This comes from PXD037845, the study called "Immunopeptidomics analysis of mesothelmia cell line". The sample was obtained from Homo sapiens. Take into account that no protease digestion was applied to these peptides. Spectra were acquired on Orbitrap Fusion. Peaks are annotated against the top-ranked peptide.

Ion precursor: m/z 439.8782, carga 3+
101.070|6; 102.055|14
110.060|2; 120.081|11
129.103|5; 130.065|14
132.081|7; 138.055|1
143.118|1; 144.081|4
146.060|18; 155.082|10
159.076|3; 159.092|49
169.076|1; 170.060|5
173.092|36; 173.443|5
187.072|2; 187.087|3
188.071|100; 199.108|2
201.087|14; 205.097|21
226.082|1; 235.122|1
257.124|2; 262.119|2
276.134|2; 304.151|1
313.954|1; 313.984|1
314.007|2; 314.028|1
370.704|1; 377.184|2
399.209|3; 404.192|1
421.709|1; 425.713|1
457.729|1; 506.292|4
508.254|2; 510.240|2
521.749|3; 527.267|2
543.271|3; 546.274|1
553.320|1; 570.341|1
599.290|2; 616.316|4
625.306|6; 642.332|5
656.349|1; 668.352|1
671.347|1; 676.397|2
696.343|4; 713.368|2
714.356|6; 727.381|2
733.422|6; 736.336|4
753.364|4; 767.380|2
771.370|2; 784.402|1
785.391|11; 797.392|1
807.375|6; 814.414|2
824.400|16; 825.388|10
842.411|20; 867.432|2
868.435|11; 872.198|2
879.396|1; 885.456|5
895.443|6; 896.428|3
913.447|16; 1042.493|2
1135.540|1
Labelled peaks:
205.097 y1+ +W
276.134 y2+ +A
201.087 b2+ +AE
599.290 b5+ +QNR
727.381 b6+ +K
842.411 b7+ +D
421.709 b7++
913.447 b8+ +A
1042.493 b9+ +E
521.749 b9++
187.087 y1-H2O+
824.400 b7-H2O+
825.388 b7-NH3+
895.443 b8-H2O+
896.428 b8-NH3+
173.092 a2+
814.414 a7+
885.456 a8+
399.209 internal QNR
101.070 imm Q
102.055 imm E
159.092 imm W
Suggested sequence: AEQNRKDAEAW, probability 99%
Monoisotopic mass: 1316.6109 Da | Precursor error: +1.4 ppm | Intensity explained: 43% | Bond coverage: 7 of 10 | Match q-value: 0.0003 | Precursor neutral mass: 1316.613 Da | Order taken from the database: A1-E2, Q3-R5